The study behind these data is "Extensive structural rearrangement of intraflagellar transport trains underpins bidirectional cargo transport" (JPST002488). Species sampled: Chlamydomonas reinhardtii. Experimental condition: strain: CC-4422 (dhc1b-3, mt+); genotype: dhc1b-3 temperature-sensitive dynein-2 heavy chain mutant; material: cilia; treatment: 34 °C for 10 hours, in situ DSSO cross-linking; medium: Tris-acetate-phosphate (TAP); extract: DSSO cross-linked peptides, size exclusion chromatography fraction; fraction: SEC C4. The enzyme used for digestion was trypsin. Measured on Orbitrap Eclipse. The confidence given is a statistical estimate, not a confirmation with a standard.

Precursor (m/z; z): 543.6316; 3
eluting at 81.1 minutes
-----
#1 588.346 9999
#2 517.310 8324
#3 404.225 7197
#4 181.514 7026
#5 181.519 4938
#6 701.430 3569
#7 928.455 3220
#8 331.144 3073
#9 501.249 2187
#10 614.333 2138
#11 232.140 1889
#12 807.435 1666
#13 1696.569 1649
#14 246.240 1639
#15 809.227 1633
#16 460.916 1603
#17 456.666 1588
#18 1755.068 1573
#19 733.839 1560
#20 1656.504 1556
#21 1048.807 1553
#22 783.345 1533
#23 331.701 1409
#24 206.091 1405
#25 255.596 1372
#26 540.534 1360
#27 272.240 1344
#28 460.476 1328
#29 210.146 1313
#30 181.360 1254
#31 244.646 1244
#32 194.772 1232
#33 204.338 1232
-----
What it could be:
  AVC[Carbamidomethyl]GLLQDALALTAGR [99%]
Modifications: carbamidomethylation on C3
Calculated monoisotopic mass: 1627.8716 Da
Error: +0.9 ppm
Explained intensity: 49%
Observed mass: 1627.873 Da
Order taken from the database: A1-C3, G4-L5, Q7-A9, T13-A14, G15-R16
Peak assignments:
y2: 232.140
y4: 404.225
y5: 517.310
y6: 588.346
y7: 701.430
b3: 331.144
b5: 501.249
b6: 614.333
b9: 928.455